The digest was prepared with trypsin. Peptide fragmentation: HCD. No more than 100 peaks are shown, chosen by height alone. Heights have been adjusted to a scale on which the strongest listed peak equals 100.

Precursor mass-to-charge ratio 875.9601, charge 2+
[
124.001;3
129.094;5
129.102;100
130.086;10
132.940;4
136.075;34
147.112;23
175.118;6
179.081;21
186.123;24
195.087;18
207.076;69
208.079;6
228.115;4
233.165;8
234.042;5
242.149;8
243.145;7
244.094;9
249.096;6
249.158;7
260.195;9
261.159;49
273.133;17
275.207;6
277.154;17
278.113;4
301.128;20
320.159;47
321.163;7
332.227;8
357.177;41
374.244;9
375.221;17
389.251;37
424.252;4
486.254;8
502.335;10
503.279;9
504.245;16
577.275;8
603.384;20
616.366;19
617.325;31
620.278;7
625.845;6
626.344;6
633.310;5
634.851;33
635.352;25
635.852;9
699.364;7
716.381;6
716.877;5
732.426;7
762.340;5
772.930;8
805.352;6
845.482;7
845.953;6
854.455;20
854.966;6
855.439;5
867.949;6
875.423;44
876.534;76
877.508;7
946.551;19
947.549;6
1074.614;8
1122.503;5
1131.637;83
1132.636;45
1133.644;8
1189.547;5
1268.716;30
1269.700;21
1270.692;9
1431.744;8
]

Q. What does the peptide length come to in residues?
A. 15 residues in total.

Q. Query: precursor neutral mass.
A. By the relation M = (m/z − 1.00728) × 2, M is 1749.906 Da.

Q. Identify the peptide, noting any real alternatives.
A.
  [+43.0058]-YLYHGQTLETLGGKK - 99%

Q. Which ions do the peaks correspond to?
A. 129.102 y1-H2O, 1131.637 y11, 207.076 b1, 320.159 b2, 1132.636 y11 isotope, 389.251 y4, 136.075 Y immonium, 634.851 y12 2+, 1268.716 y12, 635.352 y12 2+ isotope, 186.123 internal GK, 147.112 y1, 179.081 a1, 603.384 y6, 301.128 internal YH, 946.551 y9, 195.087 internal HG, 277.154 internal LY, 273.133 internal YH-CO, 502.335 y5, 130.086 y1-NH3, 635.852 y12 2+ 2nd isotope, 332.227 y3, 772.930 y14 2+, 1074.614 y10, 1431.744 y13, 1133.644 y11 2nd isotope, 620.278 b4, 732.426 y7, 243.145 internal GGK, 249.158 internal LY-CO, 321.163 b2 isotope, 208.079 b1 isotope, 275.207 y2, 947.549 y9 isotope, 625.845 y12-H2O 2+, 716.381 y13 2+, 805.352 b6, 626.344 y12-H2O 2+ isotope, 716.877 y13 2+ isotope

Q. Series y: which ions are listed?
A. y1, y2, y3, y4, y5, y6, y7, y9, y10, y11, y12, y13 and y14.

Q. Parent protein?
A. Transforming growth factor-beta-induced protein ig-h3 (TGFBI, Q15582), residues 448 to 462.